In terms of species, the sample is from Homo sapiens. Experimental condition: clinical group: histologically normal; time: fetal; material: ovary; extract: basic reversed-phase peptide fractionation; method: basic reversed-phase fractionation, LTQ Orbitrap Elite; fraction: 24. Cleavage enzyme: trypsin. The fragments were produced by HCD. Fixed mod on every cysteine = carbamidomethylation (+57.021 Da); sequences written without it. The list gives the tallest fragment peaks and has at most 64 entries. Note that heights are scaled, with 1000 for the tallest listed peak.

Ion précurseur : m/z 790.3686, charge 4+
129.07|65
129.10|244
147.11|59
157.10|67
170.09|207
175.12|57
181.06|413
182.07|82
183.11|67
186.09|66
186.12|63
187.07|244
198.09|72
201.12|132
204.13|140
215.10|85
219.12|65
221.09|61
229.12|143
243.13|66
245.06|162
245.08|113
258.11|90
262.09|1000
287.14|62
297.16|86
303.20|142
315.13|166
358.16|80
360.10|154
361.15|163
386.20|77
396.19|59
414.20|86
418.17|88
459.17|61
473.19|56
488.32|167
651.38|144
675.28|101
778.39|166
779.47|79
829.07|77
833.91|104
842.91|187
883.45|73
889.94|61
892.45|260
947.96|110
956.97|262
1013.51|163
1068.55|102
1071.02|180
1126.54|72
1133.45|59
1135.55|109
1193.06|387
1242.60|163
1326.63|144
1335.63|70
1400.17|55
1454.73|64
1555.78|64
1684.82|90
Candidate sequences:
1. NM[Oxidation]VGAGEVDEDLEVETKEECEKYGKVGK (prob. 99%)
Modifications: oxidation on M2 | Molecular formula: C131H212N34O52S2 | Cleavages seen: 22 of 27 | Organism: Homo sapiens
Labelled peaks:
- int(GA), 129.07
- y1-H2O, 129.10
- y1, 147.11
- int(VG), 157.10
- int(GAG), 186.09
- y2-H2O, 186.12
- int(GE), 187.07
- b2-CH4SO, 198.09
- int(EV-CO), 201.12
- y2, 204.13
- int(VD), 215.10
- int(YG), 221.09
- int(EV), 229.12
- int(LE), 243.13
- b2-NH3, 245.06
- int(DE), 245.08
- int(AGE), 258.11
- b2, 262.09
- b3-CH4SO, 297.16
- y3, 303.20
- int(GAGE), 315.13
- int(EDL), 358.16
- int(DED), 360.10
- b3, 361.15
- b4, 418.17
- int(VDED), 459.17
- int(EVDE), 473.19
- y5, 488.32
- y6, 651.38
- b7, 675.28
- y13++, 778.39
- y7, 779.47
- y14-H2O++, 833.91
- y14++, 842.91
- y15-H2O++, 883.45
- y15++, 892.45
- y16-H2O++, 947.96
- y16++, 956.97
- y17++, 1013.51
- y9, 1068.55
- y18++, 1071.02
- y19-H2O++, 1126.54
- b11, 1133.45
- y19++, 1135.55
- y20++, 1193.06
- y21++, 1242.60
- y11, 1326.63
- y23++, 1335.63
- y12, 1454.73
- y13, 1555.78
- y14, 1684.82